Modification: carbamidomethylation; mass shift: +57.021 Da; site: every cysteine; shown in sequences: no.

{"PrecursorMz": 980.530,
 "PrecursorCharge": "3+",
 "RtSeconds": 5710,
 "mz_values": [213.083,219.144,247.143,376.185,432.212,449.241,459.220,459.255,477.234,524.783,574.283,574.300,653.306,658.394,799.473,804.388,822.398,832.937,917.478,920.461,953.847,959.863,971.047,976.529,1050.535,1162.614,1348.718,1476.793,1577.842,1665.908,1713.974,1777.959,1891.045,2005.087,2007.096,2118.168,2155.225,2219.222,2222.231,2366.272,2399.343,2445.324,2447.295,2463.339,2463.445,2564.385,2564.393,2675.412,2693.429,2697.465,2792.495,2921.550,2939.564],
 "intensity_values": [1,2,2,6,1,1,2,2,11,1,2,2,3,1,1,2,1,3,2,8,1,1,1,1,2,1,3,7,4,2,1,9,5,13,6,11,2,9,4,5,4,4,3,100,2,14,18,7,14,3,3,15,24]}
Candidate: FVETPFTLNLISTPAFIKPGLPYAM(+15.99)R
Confidence: 0.99
PTMs: oxidation on M25 | Explained intensity: 81% | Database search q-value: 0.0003 | From protein: Complement C5-like (LOC113080102, A0A6P6NJ04) | Location: 347-372 | Residues the ladder does not order: P14-I17, P19-L21, P22-R26
Fragment ions: {"y22": 2463.339, "precursor": 2939.564, "y23": 2564.393, "y24": 2693.429, "y18": 2005.087, "b4": 477.234, "y19": 2118.168, "y16": 1777.959, "y20": 2219.222, "y8": 920.461, "y24-H2O": 2675.412, "y13": 1476.793, "b3": 376.185, "y17": 1891.045, "y21": 2366.272, "y22-CH4SO": 2399.343, "y14": 1577.842, "y22-H2O": 2445.324, "y5": 653.306, "y15++": 832.937, "y25": 2792.495, "b2": 247.143, "b4-H2O": 459.220, "y20-CH4SO": 2155.225, "b8-H2O": 917.478, "internal PFTL": 459.255, "b7-H2O": 804.388, "b5": 574.283, "y9++": 524.783, "b7": 822.398, "a4": 449.241, "b10": 1162.614}

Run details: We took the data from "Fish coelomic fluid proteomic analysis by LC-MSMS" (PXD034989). Protease: trypsin. Instrument for these spectra: timsTOF Pro.